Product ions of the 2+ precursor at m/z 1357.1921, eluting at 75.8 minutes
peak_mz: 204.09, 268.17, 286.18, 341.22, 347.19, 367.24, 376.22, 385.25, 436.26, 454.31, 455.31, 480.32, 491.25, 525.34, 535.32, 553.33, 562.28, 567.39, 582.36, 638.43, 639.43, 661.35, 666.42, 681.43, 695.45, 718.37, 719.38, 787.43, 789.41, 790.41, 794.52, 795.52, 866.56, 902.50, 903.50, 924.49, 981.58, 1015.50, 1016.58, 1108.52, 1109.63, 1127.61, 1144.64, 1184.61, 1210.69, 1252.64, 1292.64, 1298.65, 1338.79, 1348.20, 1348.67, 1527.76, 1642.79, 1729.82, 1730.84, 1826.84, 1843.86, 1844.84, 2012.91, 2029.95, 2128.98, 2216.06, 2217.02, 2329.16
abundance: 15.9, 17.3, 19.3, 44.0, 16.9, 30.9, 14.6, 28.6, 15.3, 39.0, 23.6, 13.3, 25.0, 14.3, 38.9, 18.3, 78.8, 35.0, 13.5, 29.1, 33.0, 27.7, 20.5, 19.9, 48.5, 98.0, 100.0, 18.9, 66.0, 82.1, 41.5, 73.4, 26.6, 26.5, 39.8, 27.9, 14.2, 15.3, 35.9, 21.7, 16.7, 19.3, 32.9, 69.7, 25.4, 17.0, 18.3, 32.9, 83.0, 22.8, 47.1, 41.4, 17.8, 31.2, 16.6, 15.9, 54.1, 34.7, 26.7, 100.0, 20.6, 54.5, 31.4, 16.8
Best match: LATVISVWNSDTQNPYHQQALAEK - 99%
Calculated monoisotopic mass: 2712.3507 Da; Precursor mass error: +7.0 ppm; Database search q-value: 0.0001; Species: Homo sapiens; Neutral mass: 2712.370 Da; Stretches of unproven order: L1-T3, S6-V7, T12-Q13, P15-Y16, Q18-L21, A22-K24
Peak identities: y3 (347.19), y7 (787.43), y8 (924.49), y10 (1184.61), y11 (1298.65), y13 (1527.76), y14 (1642.79), y15 (1729.82), y16 (1843.86), y17 (2029.95), y19 (2216.06), y19²⁺ (1108.52), b3 (286.18), b4 (385.25), y16-NH3 (1826.84), y17-NH3 (2012.91), b3-H2O (268.17), b4-H2O (367.24), b5-H2O (480.32), b7-H2O (666.42), parent-NH3²⁺ (1348.67)

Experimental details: The sample was sourced from Homo sapiens. Sample conditions: material: cells; extract: anti-Flag immunoprecipitation. Proteolysis was carried out with trypsin. The spectra come from Q Exactive HF, and fragmentation was by HCD.